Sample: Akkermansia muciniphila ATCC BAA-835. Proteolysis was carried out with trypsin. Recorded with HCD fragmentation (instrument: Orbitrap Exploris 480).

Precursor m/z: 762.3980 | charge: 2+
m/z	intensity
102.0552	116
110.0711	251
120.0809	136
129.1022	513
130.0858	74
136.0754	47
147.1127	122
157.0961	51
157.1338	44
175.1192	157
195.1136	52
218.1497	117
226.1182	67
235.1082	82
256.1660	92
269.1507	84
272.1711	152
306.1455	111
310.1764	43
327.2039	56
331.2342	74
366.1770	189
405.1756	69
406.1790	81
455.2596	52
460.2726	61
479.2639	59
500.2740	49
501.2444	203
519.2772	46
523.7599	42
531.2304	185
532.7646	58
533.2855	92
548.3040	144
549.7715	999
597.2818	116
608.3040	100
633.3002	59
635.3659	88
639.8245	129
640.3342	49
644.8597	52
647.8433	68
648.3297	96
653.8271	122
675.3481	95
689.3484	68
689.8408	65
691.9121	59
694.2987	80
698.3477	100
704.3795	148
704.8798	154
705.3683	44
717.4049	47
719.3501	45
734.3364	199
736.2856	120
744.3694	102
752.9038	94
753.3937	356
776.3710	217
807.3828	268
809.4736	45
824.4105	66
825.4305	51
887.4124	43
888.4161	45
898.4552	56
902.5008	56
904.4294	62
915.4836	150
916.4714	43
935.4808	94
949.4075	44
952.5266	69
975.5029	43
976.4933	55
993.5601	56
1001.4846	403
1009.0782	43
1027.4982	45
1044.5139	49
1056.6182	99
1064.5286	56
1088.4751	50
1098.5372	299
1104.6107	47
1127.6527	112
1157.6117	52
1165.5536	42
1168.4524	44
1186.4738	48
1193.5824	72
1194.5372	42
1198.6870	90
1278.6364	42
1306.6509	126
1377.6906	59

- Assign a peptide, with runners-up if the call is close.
  * RQMDYLKEELAK, 99%

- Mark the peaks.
  102.0552 -> Imm-E, 129.1022 -> y1-H2O, 130.0858 -> y1-NH3, 136.0754 -> Imm-Y, 147.1127 -> y1, 218.1497 -> y2, 331.2342 -> y3, 460.2726 -> y4, 500.2740 -> int(LKEE), 523.7599 -> b8-H2O 2+, 531.2304 -> b4, 532.7646 -> b8 2+, 597.2818 -> b9 2+, 653.8271 -> b10 2+, 675.3481 -> y11-H2O 2+, 689.3484 -> b11 2+, 694.2987 -> b5, 717.4049 -> y6, 753.3937 -> precursor-H2O 2+, 807.3828 -> b6, 935.4808 -> b7, 993.5601 -> y8, 1064.5286 -> b8, 1193.5824 -> b9, 1306.6509 -> b10, 1377.6906 -> b11